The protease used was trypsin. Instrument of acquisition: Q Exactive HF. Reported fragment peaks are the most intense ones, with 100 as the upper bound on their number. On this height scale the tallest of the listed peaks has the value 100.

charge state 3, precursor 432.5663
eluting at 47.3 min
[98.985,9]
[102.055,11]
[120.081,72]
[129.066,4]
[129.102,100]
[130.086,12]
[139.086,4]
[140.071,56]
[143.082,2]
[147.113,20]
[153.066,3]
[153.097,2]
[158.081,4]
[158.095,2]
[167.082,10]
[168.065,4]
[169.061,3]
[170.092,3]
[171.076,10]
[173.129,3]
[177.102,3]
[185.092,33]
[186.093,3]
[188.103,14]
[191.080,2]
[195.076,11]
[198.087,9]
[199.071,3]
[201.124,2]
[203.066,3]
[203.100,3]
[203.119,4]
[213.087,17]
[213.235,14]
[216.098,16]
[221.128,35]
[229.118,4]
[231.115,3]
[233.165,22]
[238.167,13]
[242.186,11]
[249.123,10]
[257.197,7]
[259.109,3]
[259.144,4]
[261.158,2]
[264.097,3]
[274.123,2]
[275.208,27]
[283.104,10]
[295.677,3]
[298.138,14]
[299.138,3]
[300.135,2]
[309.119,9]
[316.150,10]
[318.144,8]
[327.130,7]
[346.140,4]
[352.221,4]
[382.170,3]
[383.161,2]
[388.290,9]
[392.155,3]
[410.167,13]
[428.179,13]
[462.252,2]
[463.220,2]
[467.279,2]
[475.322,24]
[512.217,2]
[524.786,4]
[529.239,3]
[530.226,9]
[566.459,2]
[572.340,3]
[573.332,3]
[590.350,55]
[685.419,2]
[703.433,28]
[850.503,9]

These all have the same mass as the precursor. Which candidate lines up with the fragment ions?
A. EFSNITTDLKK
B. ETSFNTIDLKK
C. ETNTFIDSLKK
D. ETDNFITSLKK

Best fit: C
Compare the matched b and y ions: 3 for A, 3 for B, 10 for C and 5 for D.

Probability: 99%
Fragment ions: a1 at 102.055, immonium F at 120.081, y1-H2O at 129.102, y1-NH3 at 130.086, y1 at 147.113, a2 at 203.100, b2-H2O at 213.087, y4(2+) at 238.167, y2-H2O at 257.197, y2 at 275.208, y5(2+) at 295.677, internal-IDS-H2O at 298.138, internal-IDS at 316.150, b3-H2O at 327.130, y6(2+) at 352.221, y3 at 388.290, b4-H2O at 428.179, internal-FIDS at 463.220, y8-H2O(2+) at 467.279, y4 at 475.322, y9-NH3(2+) at 524.786, y5-H2O at 572.340, y5 at 590.350, y6-H2O at 685.419, y6 at 703.433, y7 at 850.503